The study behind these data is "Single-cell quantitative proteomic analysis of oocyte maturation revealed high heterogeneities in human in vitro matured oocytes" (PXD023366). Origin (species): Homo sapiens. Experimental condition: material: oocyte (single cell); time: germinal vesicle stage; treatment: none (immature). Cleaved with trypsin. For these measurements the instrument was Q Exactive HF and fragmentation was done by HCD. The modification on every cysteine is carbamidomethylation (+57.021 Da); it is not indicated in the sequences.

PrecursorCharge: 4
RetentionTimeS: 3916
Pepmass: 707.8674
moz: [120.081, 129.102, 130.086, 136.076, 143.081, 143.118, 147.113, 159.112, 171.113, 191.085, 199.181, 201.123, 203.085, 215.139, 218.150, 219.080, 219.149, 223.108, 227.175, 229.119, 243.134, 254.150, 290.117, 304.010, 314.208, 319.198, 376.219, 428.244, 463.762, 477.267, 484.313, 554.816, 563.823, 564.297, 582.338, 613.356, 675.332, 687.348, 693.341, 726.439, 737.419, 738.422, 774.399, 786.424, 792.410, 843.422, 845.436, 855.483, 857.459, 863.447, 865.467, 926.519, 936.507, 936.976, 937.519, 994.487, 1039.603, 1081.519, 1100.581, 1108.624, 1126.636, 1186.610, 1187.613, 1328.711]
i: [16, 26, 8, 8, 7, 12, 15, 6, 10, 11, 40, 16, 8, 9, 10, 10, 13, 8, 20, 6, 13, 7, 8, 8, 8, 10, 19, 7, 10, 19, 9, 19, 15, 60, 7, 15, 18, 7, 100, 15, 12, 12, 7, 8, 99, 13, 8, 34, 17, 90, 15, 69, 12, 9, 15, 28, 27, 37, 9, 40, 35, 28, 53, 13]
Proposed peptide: no reliable match
Observed mass: 2827.440 Da